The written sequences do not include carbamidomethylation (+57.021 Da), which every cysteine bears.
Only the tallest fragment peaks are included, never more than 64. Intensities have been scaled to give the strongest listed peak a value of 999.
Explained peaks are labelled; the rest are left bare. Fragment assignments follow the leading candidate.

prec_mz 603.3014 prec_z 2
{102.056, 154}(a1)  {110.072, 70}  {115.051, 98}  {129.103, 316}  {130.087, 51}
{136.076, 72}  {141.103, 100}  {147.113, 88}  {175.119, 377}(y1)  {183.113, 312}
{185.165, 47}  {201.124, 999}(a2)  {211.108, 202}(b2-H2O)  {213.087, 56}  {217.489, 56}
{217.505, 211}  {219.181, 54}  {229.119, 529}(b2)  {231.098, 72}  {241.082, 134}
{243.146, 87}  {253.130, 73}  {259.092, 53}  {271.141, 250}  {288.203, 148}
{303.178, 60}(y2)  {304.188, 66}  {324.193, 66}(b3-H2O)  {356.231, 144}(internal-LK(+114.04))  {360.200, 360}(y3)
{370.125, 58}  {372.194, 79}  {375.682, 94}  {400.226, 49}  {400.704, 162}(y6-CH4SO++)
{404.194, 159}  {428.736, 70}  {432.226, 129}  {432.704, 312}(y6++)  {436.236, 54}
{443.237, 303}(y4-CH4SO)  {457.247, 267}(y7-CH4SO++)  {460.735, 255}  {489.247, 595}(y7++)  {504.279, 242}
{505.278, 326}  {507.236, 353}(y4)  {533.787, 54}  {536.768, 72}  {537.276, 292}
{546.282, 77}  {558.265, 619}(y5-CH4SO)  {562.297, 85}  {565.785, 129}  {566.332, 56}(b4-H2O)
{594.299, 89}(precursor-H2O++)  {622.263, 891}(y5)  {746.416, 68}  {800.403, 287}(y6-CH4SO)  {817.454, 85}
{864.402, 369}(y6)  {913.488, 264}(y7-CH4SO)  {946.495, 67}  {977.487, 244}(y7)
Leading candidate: EVLK(+114.04)DM(+15.99)GQR (confidence 0.99)
Mods: a diglycine remnant of ubiquitin on K4 and oxidation on M6
Theoretical neutral mass: 1204.5870 Da
Precursor error: +1.0 ppm
Intensity explained: 61%
Bond coverage: 7 of 8
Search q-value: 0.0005
From protein: Mitochondrial import inner membrane translocase subunit Tim22 (TIMM22, Q9Y584)

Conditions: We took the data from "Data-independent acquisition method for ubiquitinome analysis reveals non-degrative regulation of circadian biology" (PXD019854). In terms of species, the sample is from Homo sapiens. The sample: strain: U2OS; material: cells; treatment: MG132 (proteasome inhibitor); dose: 10 µM; time: 4 h; medium: DMEM with 10% fetal bovine serum; extract: diGly (K-ε-GG) antibody enrichment; fraction: pool P2. For digestion, trypsin was used. Fragmentation by HCD; spectra measured on Q Exactive.